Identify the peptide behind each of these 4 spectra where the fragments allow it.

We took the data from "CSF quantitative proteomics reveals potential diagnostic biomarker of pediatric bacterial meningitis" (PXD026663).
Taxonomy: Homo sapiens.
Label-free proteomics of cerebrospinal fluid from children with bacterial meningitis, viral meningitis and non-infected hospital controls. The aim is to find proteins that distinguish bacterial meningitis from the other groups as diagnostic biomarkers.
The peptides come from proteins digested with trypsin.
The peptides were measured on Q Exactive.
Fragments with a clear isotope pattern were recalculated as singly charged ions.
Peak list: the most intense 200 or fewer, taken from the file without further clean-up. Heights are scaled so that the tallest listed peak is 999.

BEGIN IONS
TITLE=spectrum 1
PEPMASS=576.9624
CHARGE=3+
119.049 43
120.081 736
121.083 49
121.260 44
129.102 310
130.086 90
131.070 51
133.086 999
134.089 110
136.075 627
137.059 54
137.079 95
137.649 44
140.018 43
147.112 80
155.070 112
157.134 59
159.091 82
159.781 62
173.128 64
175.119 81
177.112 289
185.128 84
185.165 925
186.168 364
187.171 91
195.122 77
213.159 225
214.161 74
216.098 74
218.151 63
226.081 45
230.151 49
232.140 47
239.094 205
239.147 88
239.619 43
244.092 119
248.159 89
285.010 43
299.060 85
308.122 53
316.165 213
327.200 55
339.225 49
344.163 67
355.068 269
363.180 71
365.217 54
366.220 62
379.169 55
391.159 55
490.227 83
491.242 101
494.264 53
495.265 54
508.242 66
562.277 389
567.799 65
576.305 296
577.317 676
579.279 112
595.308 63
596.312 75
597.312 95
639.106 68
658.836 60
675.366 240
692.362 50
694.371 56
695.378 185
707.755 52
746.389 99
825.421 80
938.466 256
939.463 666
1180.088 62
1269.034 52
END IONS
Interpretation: (cam)-SYTVAIAGYALAQMGR (70%) / something unlisted (30%)
Fragment ions: {"136.075": "immonium Y", "137.079": "immonium Y isotope", "175.119": "y1", "232.140": "y2", "308.122": "b2", "363.180": "y3", "391.159": "b3-H2O", "490.227": "b4-H2O", "491.242": "y4", "508.242": "b4", "562.277": "y5", "579.279": "b5", "675.366": "y6", "692.362": "b6", "746.389": "y7"}

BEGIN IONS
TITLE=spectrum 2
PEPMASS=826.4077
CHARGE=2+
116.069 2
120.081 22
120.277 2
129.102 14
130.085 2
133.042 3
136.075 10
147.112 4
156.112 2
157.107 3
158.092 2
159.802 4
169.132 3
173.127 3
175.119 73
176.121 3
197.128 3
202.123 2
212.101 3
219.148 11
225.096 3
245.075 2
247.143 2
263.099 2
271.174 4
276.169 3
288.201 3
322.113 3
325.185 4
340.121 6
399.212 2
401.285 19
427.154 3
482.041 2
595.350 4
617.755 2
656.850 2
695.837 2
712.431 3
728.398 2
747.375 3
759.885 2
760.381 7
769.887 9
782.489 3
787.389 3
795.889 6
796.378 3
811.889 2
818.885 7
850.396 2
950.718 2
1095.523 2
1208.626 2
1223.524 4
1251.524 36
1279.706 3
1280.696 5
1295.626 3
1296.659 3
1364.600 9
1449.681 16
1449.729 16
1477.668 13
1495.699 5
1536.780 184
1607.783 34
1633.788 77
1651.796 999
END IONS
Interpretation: DSHSLTTNIMEILR with a sodium ion in place of a proton (+21.982 Da); the site is not settled (40%) / something unlisted (60%)
Fragment ions: {"157.107": "y1-H2O", "158.092": "y1-NH3", "175.119": "y1", "176.121": "y1 isotope", "271.174": "y2-NH3", "288.201": "y2", "322.113": "b3-H2O", "340.121": "b3", "401.285": "y3", "427.154": "b4", "617.755": "b11-NH3(2+)", "656.850": "y11(2+)", "759.885": "y13-H2O(2+)", "760.381": "y13-NH3(2+)", "1095.523": "y9-NH3", "1208.626": "y10-NH3", "1223.524": "a11", "1251.524": "b11", "1364.600": "b12", "1449.729": "y12", "1477.668": "b13", "1536.780": "y13", "1651.796": "precursor"}

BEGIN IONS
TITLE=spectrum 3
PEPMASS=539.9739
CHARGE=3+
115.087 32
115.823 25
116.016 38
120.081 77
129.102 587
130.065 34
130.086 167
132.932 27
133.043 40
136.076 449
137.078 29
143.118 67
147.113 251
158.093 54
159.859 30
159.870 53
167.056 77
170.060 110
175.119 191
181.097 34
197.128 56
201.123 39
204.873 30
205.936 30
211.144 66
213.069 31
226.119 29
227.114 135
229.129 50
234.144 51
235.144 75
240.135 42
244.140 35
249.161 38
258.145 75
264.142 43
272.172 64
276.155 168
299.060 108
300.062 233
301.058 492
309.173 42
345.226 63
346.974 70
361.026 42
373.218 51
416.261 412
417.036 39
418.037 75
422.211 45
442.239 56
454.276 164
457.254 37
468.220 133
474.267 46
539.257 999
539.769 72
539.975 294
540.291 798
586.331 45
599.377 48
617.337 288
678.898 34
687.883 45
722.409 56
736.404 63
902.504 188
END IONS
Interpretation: SRPIYVSTVRPQSK (90%)
Fragment ions: {"129.102": "y1-H2O", "130.086": "y1-NH3", "136.076": "immonium Y", "137.078": "immonium Y isotope", "147.113": "y1", "227.114": "b2-NH3", "234.144": "y2", "244.140": "b2", "309.173": "b5(2+)", "454.276": "b4", "539.975": "precursor(3+)", "617.337": "b5", "687.883": "y12(2+)", "736.404": "b13(2+)", "902.504": "y8"}

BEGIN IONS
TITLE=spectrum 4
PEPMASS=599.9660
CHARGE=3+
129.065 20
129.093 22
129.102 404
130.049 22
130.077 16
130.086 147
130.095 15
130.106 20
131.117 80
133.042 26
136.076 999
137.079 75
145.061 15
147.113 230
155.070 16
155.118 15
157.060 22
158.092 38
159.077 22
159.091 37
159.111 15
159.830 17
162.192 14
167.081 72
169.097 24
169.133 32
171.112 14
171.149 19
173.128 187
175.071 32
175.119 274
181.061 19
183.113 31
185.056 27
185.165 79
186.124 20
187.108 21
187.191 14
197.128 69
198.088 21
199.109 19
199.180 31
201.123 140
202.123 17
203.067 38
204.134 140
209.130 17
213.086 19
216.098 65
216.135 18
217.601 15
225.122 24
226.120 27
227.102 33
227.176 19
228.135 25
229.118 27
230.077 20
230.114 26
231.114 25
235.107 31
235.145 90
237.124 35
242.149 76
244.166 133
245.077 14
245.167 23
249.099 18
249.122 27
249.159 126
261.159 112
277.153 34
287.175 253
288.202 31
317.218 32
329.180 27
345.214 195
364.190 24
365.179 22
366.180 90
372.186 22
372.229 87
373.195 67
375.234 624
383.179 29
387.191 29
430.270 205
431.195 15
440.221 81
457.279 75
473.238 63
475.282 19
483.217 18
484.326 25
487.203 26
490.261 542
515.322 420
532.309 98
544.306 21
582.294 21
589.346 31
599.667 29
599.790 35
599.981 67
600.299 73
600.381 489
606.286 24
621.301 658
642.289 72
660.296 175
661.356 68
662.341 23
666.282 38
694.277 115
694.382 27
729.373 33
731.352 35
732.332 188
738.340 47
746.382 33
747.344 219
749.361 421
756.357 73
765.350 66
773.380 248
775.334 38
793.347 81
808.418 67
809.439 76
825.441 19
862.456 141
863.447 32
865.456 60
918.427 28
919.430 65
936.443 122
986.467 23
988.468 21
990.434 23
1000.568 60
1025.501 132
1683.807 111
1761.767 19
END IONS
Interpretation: DNSKNTLYLQMS(fo)SLR (85%) / something unlisted (15%)
Fragment ions: {"136.076": "immonium Y", "137.079": "immonium Y isotope", "158.092": "y1-NH3", "173.128": "internal-SL-CO", "175.071": "internal-S(fo)S-CO", "175.119": "y1", "183.113": "internal-SL-H2O", "185.056": "internal-S(fo)S-H2O", "198.088": "internal-NT-H2O", "201.123": "internal-SL", "203.067": "internal-S(fo)S", "216.098": "internal-NT", "216.135": "internal-SK", "230.077": "b2", "237.124": "y4-NH3(2+)", "242.149": "internal-LQ", "249.159": "internal-LY-CO", "277.153": "internal-LY", "288.202": "y2", "329.180": "internal-NTL", "366.180": "y6-H2O(2+)", "375.234": "y3", "387.191": "b7(2+)", "457.279": "internal-KNTL", "473.238": "y4-NH3", "490.261": "y4", "621.301": "y5", "642.289": "b6-H2O", "660.296": "b6", "731.352": "y6-H2O", "732.332": "y6-NH3", "747.344": "b13-NH3(2+)", "749.361": "y6", "756.357": "b7-NH3", "773.380": "b7", "862.456": "y7", "918.427": "b8-H2O", "936.443": "b8", "1025.501": "y8"}